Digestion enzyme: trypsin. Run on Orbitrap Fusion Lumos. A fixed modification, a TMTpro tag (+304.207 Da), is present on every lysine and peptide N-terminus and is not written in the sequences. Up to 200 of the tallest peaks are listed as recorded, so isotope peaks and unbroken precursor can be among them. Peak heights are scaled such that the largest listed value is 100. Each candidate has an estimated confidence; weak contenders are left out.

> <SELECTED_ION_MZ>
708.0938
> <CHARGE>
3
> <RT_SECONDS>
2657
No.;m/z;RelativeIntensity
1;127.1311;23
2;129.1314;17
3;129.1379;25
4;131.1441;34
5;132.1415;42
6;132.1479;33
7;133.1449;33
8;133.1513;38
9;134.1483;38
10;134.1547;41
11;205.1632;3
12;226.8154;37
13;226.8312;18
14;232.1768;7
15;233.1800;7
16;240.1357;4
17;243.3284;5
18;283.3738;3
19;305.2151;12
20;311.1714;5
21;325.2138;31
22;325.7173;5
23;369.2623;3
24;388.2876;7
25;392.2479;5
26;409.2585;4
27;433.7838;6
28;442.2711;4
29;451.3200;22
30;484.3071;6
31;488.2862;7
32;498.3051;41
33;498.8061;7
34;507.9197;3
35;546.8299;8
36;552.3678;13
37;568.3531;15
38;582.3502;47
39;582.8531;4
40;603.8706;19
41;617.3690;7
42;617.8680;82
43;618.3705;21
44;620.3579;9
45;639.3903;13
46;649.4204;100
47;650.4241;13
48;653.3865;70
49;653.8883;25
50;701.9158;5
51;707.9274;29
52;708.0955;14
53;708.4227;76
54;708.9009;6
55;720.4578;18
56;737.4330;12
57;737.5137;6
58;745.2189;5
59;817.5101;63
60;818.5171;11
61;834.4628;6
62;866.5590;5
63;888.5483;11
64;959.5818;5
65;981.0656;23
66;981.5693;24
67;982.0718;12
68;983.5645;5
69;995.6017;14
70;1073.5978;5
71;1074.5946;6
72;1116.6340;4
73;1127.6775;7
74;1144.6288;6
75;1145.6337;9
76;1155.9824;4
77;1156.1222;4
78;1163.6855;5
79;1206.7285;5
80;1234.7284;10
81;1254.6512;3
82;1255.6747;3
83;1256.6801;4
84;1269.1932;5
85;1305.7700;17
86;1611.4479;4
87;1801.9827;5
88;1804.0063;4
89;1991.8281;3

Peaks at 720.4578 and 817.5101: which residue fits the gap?
Observed difference: 97.0523. Matching residue: proline (P). Residue mass: 97.0528.

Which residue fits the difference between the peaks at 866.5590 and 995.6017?
It works out to 129.0427, which fits glutamate (E) (residue mass 129.0426).

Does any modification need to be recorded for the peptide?
None to report.

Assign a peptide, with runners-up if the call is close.
KEEPAAAPAPTK (very high)

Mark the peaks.
- 127.1311: reporter
- 129.1314: reporter
- 129.1379: reporter
- 131.1441: reporter
- 132.1415: reporter
- 132.1479: reporter
- 133.1449: reporter
- 133.1513: reporter
- 134.1483: reporter
- 134.1547: reporter
- 240.1357: internal PAA
- 305.2151: tag ion
- 311.1714: internal PAAA
- 325.2138: y3++
- 325.7173: y3++ isotope
- 369.2623: b1++
- 409.2585: y5++
- 433.7838: b2++
- 451.3200: y1
- 498.3051: b3++
- 498.8061: b3++ isotope
- 546.8299: b4++
- 552.3678: y2
- 582.3502: b5++
- 582.8531: b5++ isotope
- 617.8680: b6++
- 618.3705: b6++ isotope
- 649.4204: y3
- 650.4241: y3 isotope
- 653.3865: b7++
- 653.8883: b7++ isotope
- 701.9158: b8++
- 708.0955: precursor+++
- 720.4578: y4
- 737.4330: b9++
- 737.5137: b1
- 817.5101: y5
- 818.5171: y5 isotope
- 866.5590: b2
- 888.5483: y6
- 959.5818: y7
- 995.6017: b3
- 1127.6775: y9
- 1163.6855: b5
- 1206.7285: a6
- 1234.7284: b6
- 1305.7700: b7